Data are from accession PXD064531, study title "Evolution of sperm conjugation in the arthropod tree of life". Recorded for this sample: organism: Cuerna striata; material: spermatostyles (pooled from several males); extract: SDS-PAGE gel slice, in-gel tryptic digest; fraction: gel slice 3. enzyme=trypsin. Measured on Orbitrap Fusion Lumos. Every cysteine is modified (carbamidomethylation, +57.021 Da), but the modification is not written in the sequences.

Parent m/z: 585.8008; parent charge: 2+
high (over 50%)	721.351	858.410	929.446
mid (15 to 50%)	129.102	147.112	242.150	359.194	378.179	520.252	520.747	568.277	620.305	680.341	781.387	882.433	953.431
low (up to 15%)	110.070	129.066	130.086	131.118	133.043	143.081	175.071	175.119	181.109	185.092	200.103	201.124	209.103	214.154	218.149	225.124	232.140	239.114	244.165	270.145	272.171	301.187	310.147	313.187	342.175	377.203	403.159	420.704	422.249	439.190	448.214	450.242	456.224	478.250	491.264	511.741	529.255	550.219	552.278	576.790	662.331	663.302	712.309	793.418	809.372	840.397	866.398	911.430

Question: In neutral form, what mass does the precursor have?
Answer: Neutral mass: 1169.587 Da; formula: (m/z − 1.00728) × 2.

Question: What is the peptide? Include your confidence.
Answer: IQAHTEICAK
Assignment confidence: high, 99%

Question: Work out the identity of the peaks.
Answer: 929.45 y8 | 858.41 y7 | 721.35 y6 | 680.34 b6 | 242.15 b2 | 520.75 y9-NH3^2 | 378.18 y3 | 129.10 y1-H2O | 520.25 y9-H2O^2 | 147.11 y1 | 620.31 y5 | 420.70 y7-H2O^2 | 209.10 int. AH | 491.26 y4 | 456.22 y8-H2O^2 | 576.79 precursor-H2O^2 | 225.12 b2-NH3 | 218.15 y2 | 110.07 immonium H | 662.33 b6-H2O | 911.43 y8-H2O | 793.42 b7 | 439.19 int. AHTE | 529.26 y9^2 | 130.09 y1-NH3 | 313.19 b3 | 450.24 b4 | 133.04 immonium C(cam) | 239.11 int. HT | 840.40 y7-H2O | 663.30 b6-NH3 | 422.25 a4 | 201.12 y2-NH3 | 214.15 a2 | 200.10 int. QA | 310.15 int. AHT | 181.11 int. AH-CO
Probably mixed in: GCSGPTYTDGR/2 at m/z 585.75, with 175.12 y1 | 232.14 y2 | 448.21 y4 | 809.37 y7 | 866.40 y8 | 953.43 y9